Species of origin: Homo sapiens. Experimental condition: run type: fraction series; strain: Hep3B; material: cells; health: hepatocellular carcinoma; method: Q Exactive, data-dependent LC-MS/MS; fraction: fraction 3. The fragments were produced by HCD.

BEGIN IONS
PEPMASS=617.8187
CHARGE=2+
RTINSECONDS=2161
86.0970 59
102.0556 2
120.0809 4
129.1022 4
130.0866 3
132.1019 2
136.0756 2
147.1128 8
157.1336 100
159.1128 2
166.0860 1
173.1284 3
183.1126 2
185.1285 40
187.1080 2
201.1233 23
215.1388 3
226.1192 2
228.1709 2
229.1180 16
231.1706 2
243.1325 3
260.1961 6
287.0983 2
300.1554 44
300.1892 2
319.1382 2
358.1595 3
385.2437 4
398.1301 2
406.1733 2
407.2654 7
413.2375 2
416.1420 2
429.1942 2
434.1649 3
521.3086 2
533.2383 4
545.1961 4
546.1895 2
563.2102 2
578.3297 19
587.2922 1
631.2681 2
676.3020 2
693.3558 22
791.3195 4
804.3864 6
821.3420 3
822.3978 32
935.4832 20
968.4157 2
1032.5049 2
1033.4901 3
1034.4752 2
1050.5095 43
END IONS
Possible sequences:
- ALDLEDGNFLK	very strong
PTMs: none; Chemical formula: C55H87N13O19; Calculated mass: 1233.6241 Da; Precursor mass error: -1.0 ppm; Backbone bonds with an ion: 9 of 10; Protein match: 5'-nucleotidase domain-containing protein 1 (NT5DC1, Q5TFE4); Measured neutral mass: 1233.623 Da; Order taken from the database: A1-L2
Assignments:
y1: 147.1128
y2: 260.1961
y3: 407.2654
y4: 521.3086
y5: 578.3297
y6: 693.3558
y7: 822.3978
y8: 935.4832
y9: 1050.5095
b2: 185.1285
b3: 300.1554
b4: 413.2375
y1-18: 129.1022
y1-17: 130.0866
y7-18: 804.3864
y9-18: 1032.5049
y9-17: 1033.4901
a2: 157.1336
a4: 385.2437
internal LD-28: 201.1233
internal LE-28: 215.1388
internal LD: 229.1180
internal LE: 243.1325
internal DGN: 287.0983
internal GNF: 319.1382
internal DLE: 358.1595
internal EDGN: 416.1420
internal DGNF: 434.1649
Imm-L/I: 86.0970
Imm-E: 102.0556
Imm-F: 120.0809